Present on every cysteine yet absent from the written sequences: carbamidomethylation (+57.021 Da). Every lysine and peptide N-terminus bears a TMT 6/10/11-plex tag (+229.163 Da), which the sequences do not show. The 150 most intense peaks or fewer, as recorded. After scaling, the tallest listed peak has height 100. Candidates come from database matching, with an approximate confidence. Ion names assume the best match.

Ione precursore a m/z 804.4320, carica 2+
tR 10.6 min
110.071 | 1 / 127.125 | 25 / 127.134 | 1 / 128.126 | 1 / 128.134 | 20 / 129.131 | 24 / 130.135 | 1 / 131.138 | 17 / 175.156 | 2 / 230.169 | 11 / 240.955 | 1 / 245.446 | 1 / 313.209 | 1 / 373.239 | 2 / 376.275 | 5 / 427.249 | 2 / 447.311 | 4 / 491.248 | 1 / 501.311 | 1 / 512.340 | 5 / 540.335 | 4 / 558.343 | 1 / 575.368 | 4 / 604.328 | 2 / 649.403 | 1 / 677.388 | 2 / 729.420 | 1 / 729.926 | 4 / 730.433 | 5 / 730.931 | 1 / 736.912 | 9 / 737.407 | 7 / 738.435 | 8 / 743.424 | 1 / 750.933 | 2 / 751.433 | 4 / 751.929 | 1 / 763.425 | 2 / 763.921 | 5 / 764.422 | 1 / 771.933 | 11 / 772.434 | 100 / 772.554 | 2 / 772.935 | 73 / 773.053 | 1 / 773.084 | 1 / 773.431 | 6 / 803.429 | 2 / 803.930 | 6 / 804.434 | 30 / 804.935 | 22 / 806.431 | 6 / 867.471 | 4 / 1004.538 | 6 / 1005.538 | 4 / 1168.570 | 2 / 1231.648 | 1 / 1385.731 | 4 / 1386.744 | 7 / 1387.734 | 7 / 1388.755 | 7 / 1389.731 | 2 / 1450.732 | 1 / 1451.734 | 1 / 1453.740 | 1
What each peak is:
110.071 → immonium H
127.125 → reporter ion
127.134 → reporter ion
128.126 → reporter ion
128.134 → reporter ion
129.131 → reporter ion
130.135 → reporter ion
131.138 → reporter ion
230.169 → whole tag
376.275 → y1+
427.249 → b2-CH4SO+
447.311 → y2+
491.248 → b2+
540.335 → b3-CH4SO+
558.343 → y3-NH3+
575.368 → y3+
604.328 → b3+
677.388 → b4-CH4SO+
738.435 → y4+
772.434 → prec-CH4SO++
772.935 → prec-CH4SO++ isotope
773.431 → prec-CH4SO++ 2nd isotope
804.434 → prec++
804.935 → prec++ isotope
806.431 → b5-CH4SO+
867.471 → y5+
1004.538 → y6+
1005.538 → y6+ isotope
1231.648 → y8+
Proposed sequence: M(+15.99)NIHEYQAK
Confidence in the match: 0.90
Modified residues: oxidation on M1 | Calculated monoisotopic mass: 1606.8543 Da | Protein's organism: Qipengyuania flava | Observed mass: 1606.849 Da

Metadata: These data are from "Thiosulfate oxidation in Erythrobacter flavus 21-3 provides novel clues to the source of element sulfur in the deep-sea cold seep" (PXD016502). Derived from Qipengyuania flava. Cells lysed in 8 M urea with sonication, reduced, alkylated and digested with trypsin; TMT labelled; high-pH reversed-phase fractionation into 18 fractions; nanoLC-MS/MS on a Q Exactive Plus with an EASY-nLC 1000. Conditions of this sample: strain: 21-3; genome: CP032228; material: cells; genotype: wild type; medium: 2216E marine broth in artificial seawater. Protease used: trypsin. Instrument used: Q Exactive Plus. Fragmentation used: HCD.